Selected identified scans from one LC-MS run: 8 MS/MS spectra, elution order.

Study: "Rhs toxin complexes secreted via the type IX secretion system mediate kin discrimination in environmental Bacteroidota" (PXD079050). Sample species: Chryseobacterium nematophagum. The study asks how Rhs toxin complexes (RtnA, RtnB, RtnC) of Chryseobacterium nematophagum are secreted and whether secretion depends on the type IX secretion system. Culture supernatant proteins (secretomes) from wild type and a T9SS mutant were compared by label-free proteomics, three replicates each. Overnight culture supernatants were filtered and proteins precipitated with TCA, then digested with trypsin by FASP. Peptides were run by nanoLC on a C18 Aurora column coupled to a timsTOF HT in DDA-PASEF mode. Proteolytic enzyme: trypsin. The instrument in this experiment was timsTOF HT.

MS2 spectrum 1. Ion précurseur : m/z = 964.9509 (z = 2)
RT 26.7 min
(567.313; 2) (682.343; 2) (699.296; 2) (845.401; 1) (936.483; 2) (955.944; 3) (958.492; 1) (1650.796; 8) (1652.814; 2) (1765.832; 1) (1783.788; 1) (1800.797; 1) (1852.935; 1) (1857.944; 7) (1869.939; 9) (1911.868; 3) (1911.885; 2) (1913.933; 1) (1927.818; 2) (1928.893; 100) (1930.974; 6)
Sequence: YDYKENSALYDEKYK, probability 90%
Precursor neutral mass: 1927.887 Da
Interpreted peaks:
(567.313; 2)[y4] (682.343; 2)[y5] (699.296; 2)[b5] (845.401; 1)[y6] (936.483; 2)[unassigned] (955.944; 3)[precursor-H2O^2] (958.492; 1)[y7] (1650.796; 8)[y13] (1652.814; 2)[unassigned] (1765.832; 1)[y14] (1783.788; 1)[unassigned] (1800.797; 1)[unassigned] (1852.935; 1)[unassigned] (1857.944; 7)[unassigned] (1869.939; 9)[unassigned] (1911.868; 3)[unassigned] (1911.885; 2)[unassigned] (1913.933; 1)[unassigned] (1927.818; 2)[unassigned] (1928.893; 100)[precursor] (1930.974; 6)[unassigned]

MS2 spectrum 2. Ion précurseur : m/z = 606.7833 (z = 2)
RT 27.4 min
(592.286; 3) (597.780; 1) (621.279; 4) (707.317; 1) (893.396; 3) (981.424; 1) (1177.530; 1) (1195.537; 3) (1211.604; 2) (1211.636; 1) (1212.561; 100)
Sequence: YRWDGTMAGR, probability 90%
Precursor neutral mass: 1211.552 Da
Interpreted peaks:
(592.286; 3)[y6] (597.780; 1)[precursor-H2O^2] (621.279; 4)[b4] (707.317; 1)[y7] (893.396; 3)[y8] (981.424; 1)[b8] (1177.530; 1)[unassigned] (1195.537; 3)[unassigned] (1211.604; 2)[unassigned] (1211.636; 1)[unassigned] (1212.561; 100)[precursor]

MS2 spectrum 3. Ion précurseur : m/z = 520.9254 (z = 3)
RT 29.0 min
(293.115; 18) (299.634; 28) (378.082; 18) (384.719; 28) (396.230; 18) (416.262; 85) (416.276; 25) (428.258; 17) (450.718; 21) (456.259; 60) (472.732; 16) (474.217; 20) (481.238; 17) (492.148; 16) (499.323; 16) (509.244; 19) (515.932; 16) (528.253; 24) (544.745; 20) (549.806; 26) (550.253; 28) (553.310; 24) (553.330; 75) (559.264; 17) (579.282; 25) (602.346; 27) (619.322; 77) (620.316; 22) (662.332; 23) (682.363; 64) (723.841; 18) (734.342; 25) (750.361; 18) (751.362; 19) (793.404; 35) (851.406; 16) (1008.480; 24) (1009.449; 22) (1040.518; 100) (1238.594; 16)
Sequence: GRLEYMEEHLQR, probability 99%
Precursor neutral mass: 1559.754 Da
Interpreted peaks:
(293.115; 18)[unassigned] (299.634; 28)[unassigned] (378.082; 18)[unassigned] (384.719; 28)[unassigned] (396.230; 18)[unassigned] (416.262; 85)[y3] (416.276; 25)[unassigned] (428.258; 17)[unassigned] (450.718; 21)[unassigned] (456.259; 60)[b4] (472.732; 16)[unassigned] (474.217; 20)[unassigned] (481.238; 17)[unassigned] (492.148; 16)[unassigned] (499.323; 16)[unassigned] (509.244; 19)[unassigned] (515.932; 16)[unassigned] (528.253; 24)[unassigned] (544.745; 20)[y8-NH3^2] (549.806; 26)[unassigned] (550.253; 28)[unassigned] (553.310; 24)[unassigned] (553.330; 75)[y4] (559.264; 17)[unassigned] (579.282; 25)[unassigned] (602.346; 27)[unassigned] (619.322; 77)[b5] (620.316; 22)[unassigned] (662.332; 23)[unassigned] (682.363; 64)[y5] (723.841; 18)[unassigned] (734.342; 25)[unassigned] (750.361; 18)[b6] (751.362; 19)[unassigned] (793.404; 35)[y6-H2O] (851.406; 16)[unassigned] (1008.480; 24)[unassigned] (1009.449; 22)[unassigned] (1040.518; 100)[unassigned] (1238.594; 16)[unassigned]

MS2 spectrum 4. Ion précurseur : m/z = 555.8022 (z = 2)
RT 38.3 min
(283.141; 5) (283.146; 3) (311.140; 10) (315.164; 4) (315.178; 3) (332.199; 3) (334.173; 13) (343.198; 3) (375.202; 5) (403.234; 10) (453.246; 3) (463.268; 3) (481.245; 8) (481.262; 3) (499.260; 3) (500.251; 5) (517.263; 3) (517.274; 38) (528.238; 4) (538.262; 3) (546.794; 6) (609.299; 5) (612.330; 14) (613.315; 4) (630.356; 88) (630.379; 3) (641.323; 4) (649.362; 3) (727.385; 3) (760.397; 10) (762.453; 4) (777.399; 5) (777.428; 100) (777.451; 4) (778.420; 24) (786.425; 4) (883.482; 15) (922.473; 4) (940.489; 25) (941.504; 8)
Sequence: GLYFINAQGK, probability 99%
Precursor neutral mass: 1109.590 Da
Interpreted peaks:
(283.141; 5)[unassigned] (283.146; 3)[YF-CO internal] (311.140; 10)[YF internal] (315.164; 4)[y3-NH3] (315.178; 3)[unassigned] (332.199; 3)[y3] (334.173; 13)[b3] (343.198; 3)[unassigned] (375.202; 5)[FIN internal] (403.234; 10)[y4] (453.246; 3)[unassigned] (463.268; 3)[unassigned] (481.245; 8)[b4] (481.262; 3)[unassigned] (499.260; 3)[unassigned] (500.251; 5)[y5-NH3] (517.263; 3)[unassigned] (517.274; 38)[y5] (528.238; 4)[unassigned] (538.262; 3)[unassigned] (546.794; 6)[precursor-H2O^2] (609.299; 5)[unassigned] (612.330; 14)[unassigned] (613.315; 4)[unassigned] (630.356; 88)[y6] (630.379; 3)[unassigned] (641.323; 4)[unassigned] (649.362; 3)[unassigned] (727.385; 3)[unassigned] (760.397; 10)[y7-NH3] (762.453; 4)[unassigned] (777.399; 5)[unassigned] (777.428; 100)[y7] (777.451; 4)[unassigned] (778.420; 24)[unassigned] (786.425; 4)[unassigned] (883.482; 15)[unassigned] (922.473; 4)[unassigned] (940.489; 25)[y8] (941.504; 8)[unassigned]

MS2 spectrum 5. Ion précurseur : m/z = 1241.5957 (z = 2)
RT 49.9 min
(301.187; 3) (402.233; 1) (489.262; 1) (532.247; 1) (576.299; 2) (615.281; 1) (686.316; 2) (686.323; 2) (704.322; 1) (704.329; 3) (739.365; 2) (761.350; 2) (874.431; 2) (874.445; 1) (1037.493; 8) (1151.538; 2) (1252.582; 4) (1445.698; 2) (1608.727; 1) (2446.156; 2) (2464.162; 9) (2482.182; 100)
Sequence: TMADLTAGINEITNPSNYSSTPGK, probability 99%
Precursor neutral mass: 2481.177 Da
Interpreted peaks:
(301.187; 3)[y3] (402.233; 1)[y4] (489.262; 1)[y5] (532.247; 1)[b5] (576.299; 2)[y6] (615.281; 1)[b6-H2O] (686.316; 2)[b7-H2O] (686.323; 2)[unassigned] (704.322; 1)[unassigned] (704.329; 3)[b7] (739.365; 2)[y7] (761.350; 2)[b8] (874.431; 2)[b9] (874.445; 1)[unassigned] (1037.493; 8)[y10] (1151.538; 2)[y11] (1252.582; 4)[y12] (1445.698; 2)[b14] (1608.727; 1)[unassigned] (2446.156; 2)[unassigned] (2464.162; 9)[unassigned] (2482.182; 100)[precursor]

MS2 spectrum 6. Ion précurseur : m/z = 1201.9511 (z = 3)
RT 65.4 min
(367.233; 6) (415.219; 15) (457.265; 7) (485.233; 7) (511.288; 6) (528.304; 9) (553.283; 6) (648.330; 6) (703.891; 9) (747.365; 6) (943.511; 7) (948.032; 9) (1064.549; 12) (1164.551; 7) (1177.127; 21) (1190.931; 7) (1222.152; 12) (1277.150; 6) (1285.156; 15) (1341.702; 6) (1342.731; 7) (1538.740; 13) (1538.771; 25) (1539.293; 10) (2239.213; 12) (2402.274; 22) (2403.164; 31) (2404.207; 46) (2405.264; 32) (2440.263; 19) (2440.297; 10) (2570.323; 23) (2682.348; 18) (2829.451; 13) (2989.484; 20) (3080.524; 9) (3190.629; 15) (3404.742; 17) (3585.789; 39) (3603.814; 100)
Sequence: EATLISC(+57.02)FIESNSSTALFNLTTASVTGQNGITKK, probability 90%
Precursor neutral mass: 3602.831 Da
Interpreted peaks:
(367.233; 6)[unassigned] (415.219; 15)[b4] (457.265; 7)[unassigned] (485.233; 7)[unassigned] (511.288; 6)[unassigned] (528.304; 9)[b5] (553.283; 6)[unassigned] (648.330; 6)[unassigned] (703.891; 9)[unassigned] (747.365; 6)[unassigned] (943.511; 7)[unassigned] (948.032; 9)[unassigned] (1064.549; 12)[unassigned] (1164.551; 7)[b10] (1177.127; 21)[y23^2] (1190.931; 7)[unassigned] (1222.152; 12)[unassigned] (1277.150; 6)[unassigned] (1285.156; 15)[y25^2] (1341.702; 6)[y26^2] (1342.731; 7)[unassigned] (1538.740; 13)[unassigned] (1538.771; 25)[y29^2] (1539.293; 10)[unassigned] (2239.213; 12)[y22] (2402.274; 22)[unassigned] (2403.164; 31)[unassigned] (2404.207; 46)[unassigned] (2405.264; 32)[unassigned] (2440.263; 19)[y24] (2440.297; 10)[unassigned] (2570.323; 23)[unassigned] (2682.348; 18)[y26] (2829.451; 13)[y27] (2989.484; 20)[y28] (3080.524; 9)[unassigned] (3190.629; 15)[unassigned] (3404.742; 17)[unassigned] (3585.789; 39)[unassigned] (3603.814; 100)[precursor]

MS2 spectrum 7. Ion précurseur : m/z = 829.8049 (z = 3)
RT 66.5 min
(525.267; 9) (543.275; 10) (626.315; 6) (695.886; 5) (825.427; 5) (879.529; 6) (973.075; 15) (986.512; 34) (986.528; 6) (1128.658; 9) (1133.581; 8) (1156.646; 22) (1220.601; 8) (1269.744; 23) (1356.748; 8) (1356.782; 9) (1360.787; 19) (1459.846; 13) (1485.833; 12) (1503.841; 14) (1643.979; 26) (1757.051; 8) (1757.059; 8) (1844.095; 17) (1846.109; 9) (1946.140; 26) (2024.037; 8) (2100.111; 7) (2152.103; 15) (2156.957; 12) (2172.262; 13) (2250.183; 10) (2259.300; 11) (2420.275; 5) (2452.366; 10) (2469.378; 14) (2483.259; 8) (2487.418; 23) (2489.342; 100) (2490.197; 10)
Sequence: EVSNLTSIAIVPSVTKDFVNILK, probability 90%
Precursor neutral mass: 2486.393 Da
Interpreted peaks:
(525.267; 9)[b5-H2O] (543.275; 10)[b5] (626.315; 6)[b6-H2O] (695.886; 5)[unassigned] (825.427; 5)[unassigned] (879.529; 6)[unassigned] (973.075; 15)[y18^2] (986.512; 34)[unassigned] (986.528; 6)[unassigned] (1128.658; 9)[unassigned] (1133.581; 8)[unassigned] (1156.646; 22)[unassigned] (1220.601; 8)[unassigned] (1269.744; 23)[unassigned] (1356.748; 8)[unassigned] (1356.782; 9)[unassigned] (1360.787; 19)[y12] (1459.846; 13)[y13] (1485.833; 12)[unassigned] (1503.841; 14)[unassigned] (1643.979; 26)[y15] (1757.051; 8)[unassigned] (1757.059; 8)[y16] (1844.095; 17)[y17] (1846.109; 9)[unassigned] (1946.140; 26)[unassigned] (2024.037; 8)[unassigned] (2100.111; 7)[unassigned] (2152.103; 15)[unassigned] (2156.957; 12)[unassigned] (2172.262; 13)[y20] (2250.183; 10)[unassigned] (2259.300; 11)[y21] (2420.275; 5)[unassigned] (2452.366; 10)[unassigned] (2469.378; 14)[unassigned] (2483.259; 8)[unassigned] (2487.418; 23)[precursor] (2489.342; 100)[unassigned] (2490.197; 10)[unassigned]
Apparently also in the isolation window: KLAASEKSEVIISFPNSEGILEK/3 at m/z 830.45, with y9 986.512, y10 1133.581, b12 1269.744, b13 1356.782, b14 1503.841

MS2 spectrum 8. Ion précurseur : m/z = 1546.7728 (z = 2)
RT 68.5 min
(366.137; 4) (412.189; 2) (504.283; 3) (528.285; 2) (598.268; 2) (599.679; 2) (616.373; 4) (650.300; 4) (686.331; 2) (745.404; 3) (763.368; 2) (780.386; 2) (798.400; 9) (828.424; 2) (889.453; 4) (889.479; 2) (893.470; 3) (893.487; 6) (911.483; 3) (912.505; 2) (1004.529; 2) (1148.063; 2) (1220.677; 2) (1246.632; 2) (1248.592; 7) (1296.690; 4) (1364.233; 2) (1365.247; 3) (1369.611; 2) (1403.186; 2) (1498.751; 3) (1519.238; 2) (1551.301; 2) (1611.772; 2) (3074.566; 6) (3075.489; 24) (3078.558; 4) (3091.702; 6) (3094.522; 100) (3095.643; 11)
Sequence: SVTFYSILGTQVANYTVNMNSGEINIEK, probability 90%
Precursor neutral mass: 3091.531 Da
Interpreted peaks:
(366.137; 4)[unassigned] (412.189; 2)[unassigned] (504.283; 3)[unassigned] (528.285; 2)[unassigned] (598.268; 2)[unassigned] (599.679; 2)[unassigned] (616.373; 4)[y5] (650.300; 4)[unassigned] (686.331; 2)[unassigned] (745.404; 3)[y6] (763.368; 2)[unassigned] (780.386; 2)[b7-H2O] (798.400; 9)[b7] (828.424; 2)[unassigned] (889.453; 4)[y8] (889.479; 2)[unassigned] (893.470; 3)[b8-H2O] (893.487; 6)[unassigned] (911.483; 3)[b8] (912.505; 2)[unassigned] (1004.529; 2)[unassigned] (1148.063; 2)[y21^2] (1220.677; 2)[unassigned] (1246.632; 2)[unassigned] (1248.592; 7)[y11] (1296.690; 4)[b12] (1364.233; 2)[unassigned] (1365.247; 3)[unassigned] (1369.611; 2)[unassigned] (1403.186; 2)[y25^2] (1498.751; 3)[unassigned] (1519.238; 2)[unassigned] (1551.301; 2)[unassigned] (1611.772; 2)[y14] (3074.566; 6)[unassigned] (3075.489; 24)[unassigned] (3078.558; 4)[unassigned] (3091.702; 6)[unassigned] (3094.522; 100)[unassigned] (3095.643; 11)[unassigned]